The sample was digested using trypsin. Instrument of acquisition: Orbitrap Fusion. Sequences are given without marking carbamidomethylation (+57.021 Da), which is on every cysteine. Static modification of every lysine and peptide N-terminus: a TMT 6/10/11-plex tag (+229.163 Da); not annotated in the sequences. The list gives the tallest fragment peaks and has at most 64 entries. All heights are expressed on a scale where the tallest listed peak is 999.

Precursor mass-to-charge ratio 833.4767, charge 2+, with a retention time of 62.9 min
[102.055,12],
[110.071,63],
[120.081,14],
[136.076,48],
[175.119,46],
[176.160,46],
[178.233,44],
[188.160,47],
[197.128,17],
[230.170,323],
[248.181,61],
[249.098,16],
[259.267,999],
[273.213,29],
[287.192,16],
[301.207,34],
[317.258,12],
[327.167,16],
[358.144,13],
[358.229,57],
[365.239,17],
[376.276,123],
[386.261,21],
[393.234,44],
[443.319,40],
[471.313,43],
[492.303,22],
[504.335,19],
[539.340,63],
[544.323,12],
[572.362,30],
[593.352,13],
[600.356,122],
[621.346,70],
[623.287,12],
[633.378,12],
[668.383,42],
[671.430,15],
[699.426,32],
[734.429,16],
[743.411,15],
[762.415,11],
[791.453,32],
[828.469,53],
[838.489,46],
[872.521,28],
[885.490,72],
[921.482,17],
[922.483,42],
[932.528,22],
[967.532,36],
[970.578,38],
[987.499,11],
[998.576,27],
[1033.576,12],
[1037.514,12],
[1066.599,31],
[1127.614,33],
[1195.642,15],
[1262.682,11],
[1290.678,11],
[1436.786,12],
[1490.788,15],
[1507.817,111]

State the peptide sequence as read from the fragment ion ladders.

The precursor at m/z 833.4767 with charge 2+ has a neutral mass of 1664.939 Da.

Stepping through the y ions from the C-terminus, beginning from water plus a proton (19.018):
y1 376.276: +357.258 = K(+229.16)
y2 539.340: +163.064 = Y
y3 668.383: +129.043 = E
y5 838.489: +170.106 = maybe A + V, or G + L/I; order not shown
y6 967.532: +129.043 = E
y7 1066.599: +99.067 = V
y8 1195.642: +129.043 = E
Whole peptide (MH+) minus the last y ion: 470.30 = maybe L/I + Q, after taking off the terminal +229.16; order not shown

The b-ion series, read from the N-terminus, with a start of 1.007 (one proton):
b1 301.207: +300.200 = A with the terminal +229.16
b2 358.229: +57.022 = G
b3 471.313: +113.084 = L/I
b4 600.356: +129.043 = E
b5 699.426: +99.070 = V
b6 828.469: +129.043 = E
b7 885.490: +57.021 = G
b8 998.576: +113.086 = L/I
b9 1127.614: +129.038 = E
b10 1290.678: +163.064 = Y
Delta (MH+ - H2O - last b): 357.26 = K(+229.16)

The matched peptide is AGIEVEGIEYK, calculated mass 1664.939 Da. The mass differences alone cannot distinguish L from I.

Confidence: confident
Fragment ions: 102.055: imm. E | 136.076: imm. Y | 230.170: whole tag | 273.213: a_1 | 301.207: b_1 | 358.229: b_2 | 376.276: y_1 | 443.319: a_3 | 471.313: b_3 | 539.340: y_2 | 572.362: a_4 | 600.356: b_4 | 668.383: y_3 | 671.430: a_5 | 699.426: b_5 | 828.469: b_6 | 838.489: y_5 | 885.490: b_7 | 967.532: y_6 | 970.578: a_8 | 998.576: b_8 | 1066.599: y_7 | 1127.614: b_9 | 1195.642: y_8 | 1262.682: a_10 | 1290.678: b_10